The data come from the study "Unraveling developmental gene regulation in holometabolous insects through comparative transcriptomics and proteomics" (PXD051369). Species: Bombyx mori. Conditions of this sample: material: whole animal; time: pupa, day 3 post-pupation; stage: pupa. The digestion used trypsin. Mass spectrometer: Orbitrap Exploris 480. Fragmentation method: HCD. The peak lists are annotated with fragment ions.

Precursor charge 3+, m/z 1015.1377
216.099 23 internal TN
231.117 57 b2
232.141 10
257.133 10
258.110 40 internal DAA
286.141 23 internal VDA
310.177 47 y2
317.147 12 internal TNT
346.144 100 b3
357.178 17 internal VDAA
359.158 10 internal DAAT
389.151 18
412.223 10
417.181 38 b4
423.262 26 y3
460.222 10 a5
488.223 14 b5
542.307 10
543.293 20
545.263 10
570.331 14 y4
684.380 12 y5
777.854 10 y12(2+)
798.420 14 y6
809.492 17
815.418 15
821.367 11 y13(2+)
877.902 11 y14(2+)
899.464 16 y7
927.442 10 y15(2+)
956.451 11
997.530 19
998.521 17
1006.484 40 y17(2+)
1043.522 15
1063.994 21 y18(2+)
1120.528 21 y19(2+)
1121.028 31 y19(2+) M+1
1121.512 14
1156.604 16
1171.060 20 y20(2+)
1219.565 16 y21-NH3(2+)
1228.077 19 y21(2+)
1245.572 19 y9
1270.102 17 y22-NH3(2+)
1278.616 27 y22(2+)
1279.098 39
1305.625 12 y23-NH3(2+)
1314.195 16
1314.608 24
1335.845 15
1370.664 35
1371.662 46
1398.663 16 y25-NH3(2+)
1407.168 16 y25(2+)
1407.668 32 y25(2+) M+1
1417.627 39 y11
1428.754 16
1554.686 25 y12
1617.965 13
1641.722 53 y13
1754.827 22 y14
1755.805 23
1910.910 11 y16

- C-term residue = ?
  That is lysine (K).

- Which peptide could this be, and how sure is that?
  MVDAATNTLDTGVISHGDC[+57.0215]WTNNFLYK (99%)